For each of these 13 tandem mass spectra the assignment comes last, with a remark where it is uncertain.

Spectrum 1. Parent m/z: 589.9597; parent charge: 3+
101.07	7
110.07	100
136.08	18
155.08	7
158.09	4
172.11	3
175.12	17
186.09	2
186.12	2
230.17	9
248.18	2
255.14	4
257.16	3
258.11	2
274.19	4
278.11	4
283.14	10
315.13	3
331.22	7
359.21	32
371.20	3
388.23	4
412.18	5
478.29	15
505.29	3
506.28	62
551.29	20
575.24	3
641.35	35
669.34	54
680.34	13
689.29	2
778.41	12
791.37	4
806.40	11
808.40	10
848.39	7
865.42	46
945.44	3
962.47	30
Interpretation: (+229.16)-EFYHPGQEYNVR
Match probability: 99%
Molecular formula: C78[13C]4H115N20[15N]O23 | Order not fixed by the main ion series: none
Labelled peaks:
imm. H 110.07
b_2 506.28
b_3 669.34
y_7 865.42
a_3 641.35
b_1 359.21
y_8 962.47
y_4 551.29
imm. Y 136.08
y_1 175.12
a_2 478.29
y_5 680.34
a_4 778.41
b_4 806.40
int PGQ 283.14
y_6 808.40
whole tag 230.17
int PG 155.08
imm. Q 101.07
y_7-NH3 848.39
a_1 331.22
int PGQE 412.18
y_6-NH3 791.37
y_3 388.23
y_1-NH3 158.09
y_2 274.19
int YN 278.11
y_3-NH3 371.20
int GQE 315.13
y_8-NH3 945.44
y_2-NH3 257.16
int PGQEYN 689.29
int GQ 186.09
int QE 258.11

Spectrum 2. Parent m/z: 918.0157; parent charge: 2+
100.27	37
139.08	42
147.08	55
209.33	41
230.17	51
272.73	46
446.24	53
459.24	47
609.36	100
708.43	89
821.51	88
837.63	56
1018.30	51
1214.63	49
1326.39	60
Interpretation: (+229.16)-HLEVLQQQLLQEQ
Match probability: 70%
Labelled peaks:
b_3 609.36
b_4 708.43
b_5 821.51
y_1 147.08
whole tag 230.17

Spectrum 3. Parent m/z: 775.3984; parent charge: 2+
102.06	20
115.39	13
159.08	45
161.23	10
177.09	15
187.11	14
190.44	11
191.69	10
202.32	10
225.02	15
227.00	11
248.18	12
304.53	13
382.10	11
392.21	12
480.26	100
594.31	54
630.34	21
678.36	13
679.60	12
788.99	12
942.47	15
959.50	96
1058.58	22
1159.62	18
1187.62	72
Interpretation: (+229.16)-REDTLDVEVSAS
Match probability: 85%
Molecular formula: C61[13C]4H109N16[15N]O26 | Protein match: Serine/threonine-protein kinase RIO2 (RIOK2, Q9BVS4) | Order not fixed by the main ion series: R1-D3, T4-D6, V9-S10, A11-S12
Labelled peaks:
b_6(2+) 480.26
b_6 959.50
b_8 1187.62
b_8(2+) 594.31
y_2-H2O 159.08
b_7 1058.58
b_3 630.34
imm. E 102.06
a_8 1159.62
b_6-NH3 942.47
y_2 177.09
int VS 187.11
b_10-H2O(2+) 678.36

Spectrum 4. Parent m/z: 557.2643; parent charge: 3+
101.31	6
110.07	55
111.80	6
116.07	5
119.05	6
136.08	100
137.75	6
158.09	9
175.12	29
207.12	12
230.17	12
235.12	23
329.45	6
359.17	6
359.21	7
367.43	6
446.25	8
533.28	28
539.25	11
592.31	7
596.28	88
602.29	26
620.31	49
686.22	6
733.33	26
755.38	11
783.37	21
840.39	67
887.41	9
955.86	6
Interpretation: (+229.16)-Q(+0.98)SSSYGPHGYGSGR
Match probability: 99%
Molecular formula: C68[13C]4H105N20[15N]O25 | Protein match: Hornerin (HRNR, Q86YZ3) | Order not fixed by the main ion series: Y10-G13
Labelled peaks:
imm. Y 136.08
y_6 596.28
b_6 840.39
imm. H 110.07
b_4 620.31
y_1 175.12
b_3 533.28
b_4-H2O 602.29
y_7 733.33
int PH 235.12
b_5 783.37
int PH-CO 207.12
whole tag 230.17
y_5 539.25
a_5 755.38
y_9 887.41
y_1-NH3 158.09
b_2 446.25
a_4 592.31
b_1 359.21
y_4-NH3 359.17

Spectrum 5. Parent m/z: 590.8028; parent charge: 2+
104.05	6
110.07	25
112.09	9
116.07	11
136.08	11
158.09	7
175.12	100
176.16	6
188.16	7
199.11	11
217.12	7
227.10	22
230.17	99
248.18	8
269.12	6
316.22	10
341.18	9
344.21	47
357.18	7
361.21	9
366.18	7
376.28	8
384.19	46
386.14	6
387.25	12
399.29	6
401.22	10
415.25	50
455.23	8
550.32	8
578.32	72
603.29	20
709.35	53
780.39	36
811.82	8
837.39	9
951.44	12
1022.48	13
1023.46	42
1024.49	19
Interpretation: (+229.16)-NAYMAPER
Match probability: 98%
Molecular formula: C48[13C]4H82N13[15N]O15S | Protein match: Dual specificity mitogen-activated protein kinase kinase 5 (MAP2K5, Q13163) | Order not fixed by the main ion series: P6-E7
Labelled peaks:
y_1 175.12
whole tag 230.17
b_3 578.32
b_4 709.35
b_2 415.25
b_1 344.21
y_3-NH3 384.19
b_5 780.39
int PE 227.10
y_5 603.29
a_2 387.25
imm. Y 136.08
int PE-CO 199.11
y_3 401.22
a_1 316.22
y_7 837.39
imm. R-NH3 112.09
y_4-NH3 455.23
a_3 550.32
y_1-NH3 158.09
imm. M 104.05

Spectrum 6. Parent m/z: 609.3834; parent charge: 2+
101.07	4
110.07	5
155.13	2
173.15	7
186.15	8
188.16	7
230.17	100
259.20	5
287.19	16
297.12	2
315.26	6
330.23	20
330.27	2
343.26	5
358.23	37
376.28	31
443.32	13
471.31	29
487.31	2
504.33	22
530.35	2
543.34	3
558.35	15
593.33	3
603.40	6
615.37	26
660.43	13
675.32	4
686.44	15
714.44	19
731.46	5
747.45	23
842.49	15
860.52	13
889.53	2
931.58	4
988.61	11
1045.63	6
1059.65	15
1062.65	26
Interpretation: (+229.16)-GAISGVQK(+229.16)
Match probability: 99%
Molecular formula: C48[13C]8H98N12[15N]2O15 | Protein match: Serine/threonine-protein kinase TBK1 (TBK1, Q9UHD2) | Order not fixed by the main ion series: none
Labelled peaks:
whole tag 230.17
b_2 358.23
y_1 376.28
b_3 471.31
b_5 615.37
y_5 747.45
y_2 504.33
a_2 330.23
b_6 714.44
b_1 287.19
a_6 686.44
b_7 842.49
b_4 558.35
y_4 660.43
a_3 443.32
y_3 603.40
a_1 259.20
y_7 931.58
imm. Q 101.07
y_2-NH3 487.31
a_4 530.35

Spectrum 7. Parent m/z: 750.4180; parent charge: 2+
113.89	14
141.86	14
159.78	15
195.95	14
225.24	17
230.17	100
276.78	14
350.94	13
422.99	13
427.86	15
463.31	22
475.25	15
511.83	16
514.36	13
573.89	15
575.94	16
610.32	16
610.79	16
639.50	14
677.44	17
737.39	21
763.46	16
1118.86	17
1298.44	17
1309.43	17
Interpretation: (+229.16)-MNYVSNVSK(+229.16)
Match probability: 55%
Labelled peaks:
whole tag 230.17
y_2 463.31
b_4 737.39
a_3 610.32
y_5 763.46
b_2 475.25

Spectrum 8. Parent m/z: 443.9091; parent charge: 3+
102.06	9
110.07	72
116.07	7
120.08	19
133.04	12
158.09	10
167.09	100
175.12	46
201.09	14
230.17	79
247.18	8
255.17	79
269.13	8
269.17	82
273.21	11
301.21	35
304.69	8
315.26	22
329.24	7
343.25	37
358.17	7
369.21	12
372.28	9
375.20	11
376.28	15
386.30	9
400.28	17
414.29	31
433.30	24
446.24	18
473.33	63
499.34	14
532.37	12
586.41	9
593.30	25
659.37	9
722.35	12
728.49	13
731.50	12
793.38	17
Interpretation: (+229.16)-LH(+57.02)AEFAAER
Match probability: 75%
Labelled peaks:
b_2(2+) 269.17
whole tag 230.17
imm. H 110.07
y_1 175.12
b_1 343.25
y_5 593.30
a_1 315.26
imm. F 120.08
y_4 446.24
y_7 793.38
y_6 722.35
b_4(2+) 369.21
y_3 375.20
y_1-NH3 158.09
imm. E 102.06
b_3(2+) 304.69
y_3-NH3 358.17

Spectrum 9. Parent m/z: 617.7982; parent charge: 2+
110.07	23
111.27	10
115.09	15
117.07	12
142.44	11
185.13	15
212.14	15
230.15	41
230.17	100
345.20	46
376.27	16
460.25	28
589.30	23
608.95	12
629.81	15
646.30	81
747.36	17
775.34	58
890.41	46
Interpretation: (+229.16)-DWDEIRGD
Match probability: 70%
Labelled peaks:
whole tag 230.17
b_3 646.30
b_4 775.34
b_1 345.20
y_4 460.25
y_5 589.30

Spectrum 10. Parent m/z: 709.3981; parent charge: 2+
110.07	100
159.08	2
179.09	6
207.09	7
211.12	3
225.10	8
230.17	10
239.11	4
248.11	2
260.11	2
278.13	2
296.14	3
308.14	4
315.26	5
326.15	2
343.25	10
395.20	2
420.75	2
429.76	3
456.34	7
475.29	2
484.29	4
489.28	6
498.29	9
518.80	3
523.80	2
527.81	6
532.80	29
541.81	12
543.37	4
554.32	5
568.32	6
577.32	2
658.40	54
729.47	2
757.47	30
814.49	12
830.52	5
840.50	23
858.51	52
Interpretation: (+229.16)-ILSDVTHSAVF
Match probability: 99%
Molecular formula: C62[13C]4H105N14[15N]O19 | Protein match: AP2-associated protein kinase 1 (AAK1, Q2M2I8) | Order not fixed by the main ion series: V10-F11
Labelled peaks:
imm. H 110.07
b_4 658.40
b_6 858.51
b_5 757.47
b_8-H2O(2+) 532.80
b_6-H2O 840.50
b_8(2+) 541.81
b_1 343.25
whole tag 230.17
b_7(2+) 498.29
int HS 225.10
int HS-H2O 207.09
b_2 456.34
b_9-H2O(2+) 568.32
b_7-H2O(2+) 489.28
a_1 315.26
a_6 830.52
int TH 239.11
int THS-H2O 308.14
b_3 543.37
int HSA 296.14
int TH-CO 211.12
a_5 729.47
int HSA-H2O 278.13
int SA 159.08
int HSAV 395.20
b_9(2+) 577.32
int THS 326.15

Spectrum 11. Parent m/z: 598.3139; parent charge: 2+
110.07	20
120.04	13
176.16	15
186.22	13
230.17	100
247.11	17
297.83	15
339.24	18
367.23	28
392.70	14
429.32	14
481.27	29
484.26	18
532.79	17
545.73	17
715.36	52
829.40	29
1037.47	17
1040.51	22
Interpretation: (+229.16)-HNPSQRPM
Match probability: 45%
Labelled peaks:
whole tag 230.17
y_6 715.36
y_7 829.40
b_2 481.27
b_1 367.23
imm. H 110.07
a_1 339.24
y_2 247.11

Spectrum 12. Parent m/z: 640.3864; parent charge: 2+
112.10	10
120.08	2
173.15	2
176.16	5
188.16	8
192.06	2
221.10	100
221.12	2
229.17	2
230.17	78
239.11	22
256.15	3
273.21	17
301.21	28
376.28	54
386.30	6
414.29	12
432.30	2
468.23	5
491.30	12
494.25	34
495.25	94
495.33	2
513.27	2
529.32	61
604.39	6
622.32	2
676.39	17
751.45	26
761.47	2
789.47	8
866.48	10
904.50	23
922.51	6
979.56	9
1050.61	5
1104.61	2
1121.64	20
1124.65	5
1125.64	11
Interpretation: (+229.16)-ALDFLDK(+229.16)
Match probability: 99%
Molecular formula: C54[13C]8H100N10[15N]2O16 | Order not fixed by the main ion series: none
Labelled peaks:
whole tag 230.17
b_3 529.32
y_1 376.28
b_1 301.21
y_4 751.45
b_6 904.50
a_1 273.21
b_4 676.39
b_2 414.29
y_2 491.30
y_5 866.48
y_6 979.56
b_5 789.47
y_3 604.39
a_2 386.30
a_5 761.47
imm. F 120.08

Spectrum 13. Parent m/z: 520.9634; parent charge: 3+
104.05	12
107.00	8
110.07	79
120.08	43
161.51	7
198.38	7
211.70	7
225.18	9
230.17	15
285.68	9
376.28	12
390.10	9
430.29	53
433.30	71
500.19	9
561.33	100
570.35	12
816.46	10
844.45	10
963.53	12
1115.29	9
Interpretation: (+229.16)-SLMPWFHGK(+229.16)
Match probability: 99%
Molecular formula: C69[13C]8H115N15[15N]2O15S | Order not fixed by the main ion series: S1-L2, P4-W5
Labelled peaks:
b_3 561.33
imm. H 110.07
y_2 433.30
b_2 430.29
imm. F 120.08
whole tag 230.17
y_1 376.28
imm. M 104.05
y_3 570.35
b_5 844.45
a_5 816.46
y_3(2+) 285.68

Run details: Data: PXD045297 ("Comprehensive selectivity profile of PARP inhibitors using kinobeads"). Derived from Homo sapiens. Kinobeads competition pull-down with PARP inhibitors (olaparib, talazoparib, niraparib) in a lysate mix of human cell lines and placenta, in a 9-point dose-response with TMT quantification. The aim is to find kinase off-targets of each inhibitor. Lysate mix (HEK293, K-562, placenta, HepG2) incubated with kinobeads and inhibitor dose series (30 uM start, 5-fold dilution); TMT labelled, no offline fractionation, Orbitrap LC-MS/MS. Proteins were subjected to digestion with trypsin.